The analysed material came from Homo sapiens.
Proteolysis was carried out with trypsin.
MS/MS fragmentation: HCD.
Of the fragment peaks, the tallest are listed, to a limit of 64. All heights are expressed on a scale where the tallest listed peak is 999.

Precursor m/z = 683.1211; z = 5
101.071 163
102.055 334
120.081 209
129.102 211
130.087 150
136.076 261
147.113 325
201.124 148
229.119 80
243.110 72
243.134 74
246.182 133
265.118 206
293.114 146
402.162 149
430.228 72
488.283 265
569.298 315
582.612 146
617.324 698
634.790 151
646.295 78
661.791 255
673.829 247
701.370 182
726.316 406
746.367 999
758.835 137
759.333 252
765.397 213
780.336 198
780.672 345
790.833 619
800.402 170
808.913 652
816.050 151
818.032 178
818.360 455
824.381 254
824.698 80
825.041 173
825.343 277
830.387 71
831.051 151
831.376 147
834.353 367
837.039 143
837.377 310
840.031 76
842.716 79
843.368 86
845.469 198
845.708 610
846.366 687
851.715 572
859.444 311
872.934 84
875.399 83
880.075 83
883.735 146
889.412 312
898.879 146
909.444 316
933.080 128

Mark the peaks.
immonium Q 101.071
immonium E 102.055
immonium F 120.081
y1-H2O 129.102
y1-NH3 130.087
y1 147.113
internal-DL-CO 201.124
internal-DL 229.119
internal-NQ 243.110
internal-LE 243.134
y2 246.182
y7²⁺ 430.228
y4 488.283
y5 617.324
b10²⁺ 661.791
y12²⁺ 701.370
b11²⁺ 726.316
y6 746.367
y13²⁺ 765.397
b19³⁺ 780.336
b19³⁺+i 780.672
b12²⁺ 790.833
y14-NH3²⁺ 800.402
y14²⁺ 808.913
b20³⁺ 818.032
b20³⁺+i 818.360
b13-H2O²⁺ 825.343
b13²⁺ 834.353
b21³⁺ 851.715
y7 859.444
y15²⁺ 872.934
b22³⁺ 889.412

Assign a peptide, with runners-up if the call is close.
* ARQEFEERM[Oxidation]EEESQSQGRDLTLEENQVK | high

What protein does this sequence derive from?
Structural maintenance of chromosomes protein 1A (SMC1A, Q14683), residues 346 to 373.